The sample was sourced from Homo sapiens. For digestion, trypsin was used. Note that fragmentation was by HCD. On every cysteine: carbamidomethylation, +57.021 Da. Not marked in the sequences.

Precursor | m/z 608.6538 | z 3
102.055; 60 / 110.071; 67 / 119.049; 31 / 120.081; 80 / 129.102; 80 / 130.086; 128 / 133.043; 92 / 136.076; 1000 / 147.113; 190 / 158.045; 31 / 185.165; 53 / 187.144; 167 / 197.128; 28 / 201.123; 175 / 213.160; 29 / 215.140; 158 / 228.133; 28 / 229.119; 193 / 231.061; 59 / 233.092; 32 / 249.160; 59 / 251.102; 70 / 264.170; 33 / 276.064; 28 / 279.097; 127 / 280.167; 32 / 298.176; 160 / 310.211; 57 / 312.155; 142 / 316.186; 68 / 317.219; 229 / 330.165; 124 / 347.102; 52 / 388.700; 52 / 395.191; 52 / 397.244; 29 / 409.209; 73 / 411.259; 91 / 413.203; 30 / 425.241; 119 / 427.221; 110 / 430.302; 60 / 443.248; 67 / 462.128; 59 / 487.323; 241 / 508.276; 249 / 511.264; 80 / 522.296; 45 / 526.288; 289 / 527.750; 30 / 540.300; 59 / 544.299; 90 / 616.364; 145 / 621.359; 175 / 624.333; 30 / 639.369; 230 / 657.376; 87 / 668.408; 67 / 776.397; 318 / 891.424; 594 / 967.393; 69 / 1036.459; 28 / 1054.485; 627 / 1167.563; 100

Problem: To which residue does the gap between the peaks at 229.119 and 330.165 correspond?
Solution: Gap 101.046: threonine (T), residue mass 101.048.

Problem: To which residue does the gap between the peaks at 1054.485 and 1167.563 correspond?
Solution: Spacing 113.078 -> leucine or isoleucine (L/I), residue mass 113.084.

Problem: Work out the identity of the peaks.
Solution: 102.055 imm E, 129.102 y1-H2O, 130.086 y1-NH3, 133.043 imm C(cam), 136.076 imm Y, 147.113 y1, 187.144 internal-TI-CO, 197.128 internal-TI-H2O, 201.123 a2, 215.140 internal-TI, 228.133 internal-GLG, 229.119 b2, 251.102 internal-YD-CO, 276.064 internal-DC, 279.097 internal-YD, 298.176 internal-TIT-H2O, 312.155 b3-H2O, 316.186 internal-TIT, 317.219 y3, 330.165 b3, 347.102 internal-CEG, 388.700 y7²⁺, 425.241 b4-H2O, 430.302 y4, 443.248 b4, 462.128 internal-DCEG, 487.323 y5, 526.288 b5-H2O, 527.750 y9²⁺, 544.299 b5, 616.364 y6, 639.369 b6-H2O, 657.376 b6, 776.397 y7, 891.424 y8, 1036.459 y9-H2O, 1054.485 y9, 1167.563 y10

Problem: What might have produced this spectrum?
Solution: VETITIIYDCEGLGLK
Chance of being right: 0.99

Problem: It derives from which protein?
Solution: SEC14-like protein 2 (SEC14L2, O76054), residues 146 to 161.

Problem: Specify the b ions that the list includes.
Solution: b2, b3, b4, b5 and b6.

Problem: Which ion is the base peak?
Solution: m/z 136.076: imm Y, the immonium ion of tyrosine.

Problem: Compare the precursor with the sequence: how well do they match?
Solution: Referenced to the computed m/z of 608.6535, the error is +0.5 ppm.